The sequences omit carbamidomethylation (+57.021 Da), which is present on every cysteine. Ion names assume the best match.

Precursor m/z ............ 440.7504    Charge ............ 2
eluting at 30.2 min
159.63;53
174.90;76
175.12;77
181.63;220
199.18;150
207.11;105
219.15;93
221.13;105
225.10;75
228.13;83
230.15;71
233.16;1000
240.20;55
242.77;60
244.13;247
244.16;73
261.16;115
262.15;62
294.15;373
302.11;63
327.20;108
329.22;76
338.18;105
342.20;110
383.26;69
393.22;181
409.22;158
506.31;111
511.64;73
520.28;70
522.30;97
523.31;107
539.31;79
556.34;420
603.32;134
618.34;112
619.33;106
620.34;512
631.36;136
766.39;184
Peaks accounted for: 294.15 (y2 +M[Oxidation]K); 393.22 (y3 +V); 620.34 (y5 +NL); 261.16 (b2 +FI); 230.15 (y2-CH4SO); 329.22 (y3-CH4SO); 556.34 (y5-CH4SO); 603.32 (y5-NH3); 233.16 (a2); 327.20 (internal-NLV)
Plausible peptides:
1. FINLVM[Oxidation]K | fairly high, 95%
Calculated monoisotopic mass: 879.4888 Da
Mass error: -2.9 ppm
Cleavages seen: 3 of 6
Protein's organism: Saccharomyces cerevisiae
Observed mass: 879.486 Da
Residues whose order the peaks leave open: F1-I2, N3-L4, M6-K7

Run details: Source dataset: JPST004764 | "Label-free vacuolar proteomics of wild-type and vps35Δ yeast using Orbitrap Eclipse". The biological source of the sample is Saccharomyces cerevisiae. Sample conditions: strain: BY4741; material: isolated vacuoles; genotype: wild type; time: stationary phase. The enzyme used for digestion was trypsin. Precursors were fragmented using HCD; instrument: Orbitrap Eclipse.